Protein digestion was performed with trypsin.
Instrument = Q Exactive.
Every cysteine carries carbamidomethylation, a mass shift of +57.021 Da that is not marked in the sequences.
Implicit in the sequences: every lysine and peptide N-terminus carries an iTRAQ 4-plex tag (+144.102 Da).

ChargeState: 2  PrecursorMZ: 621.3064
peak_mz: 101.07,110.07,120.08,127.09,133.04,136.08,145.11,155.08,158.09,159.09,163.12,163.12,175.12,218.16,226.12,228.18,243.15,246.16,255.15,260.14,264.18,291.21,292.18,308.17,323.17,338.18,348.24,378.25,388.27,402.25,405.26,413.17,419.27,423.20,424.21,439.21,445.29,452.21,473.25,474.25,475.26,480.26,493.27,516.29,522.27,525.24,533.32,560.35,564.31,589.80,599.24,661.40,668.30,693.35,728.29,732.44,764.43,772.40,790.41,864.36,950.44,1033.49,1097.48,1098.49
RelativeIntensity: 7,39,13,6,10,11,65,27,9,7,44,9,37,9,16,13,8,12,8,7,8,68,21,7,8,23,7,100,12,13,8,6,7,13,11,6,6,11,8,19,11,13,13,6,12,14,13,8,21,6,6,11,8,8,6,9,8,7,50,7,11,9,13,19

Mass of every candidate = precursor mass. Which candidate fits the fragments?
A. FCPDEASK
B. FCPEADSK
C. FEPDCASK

Candidate B: FCPEADSK.

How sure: 0.99
Peak identities: F immonium at 120.08, C(cam) immonium at 133.04, intact tag at 145.11, a1+ at 264.18, y1+ at 291.21, b1+ at 292.18, y2+ at 378.25, int. PEAD at 413.17, a2+ at 424.21, b2+ at 452.21, y3-H2O+ at 475.26, y3+ at 493.27, y4+ at 564.31, y5+ at 693.35, y6-H2O+ at 772.40, y6+ at 790.41, b6+ at 864.36, y7+ at 950.44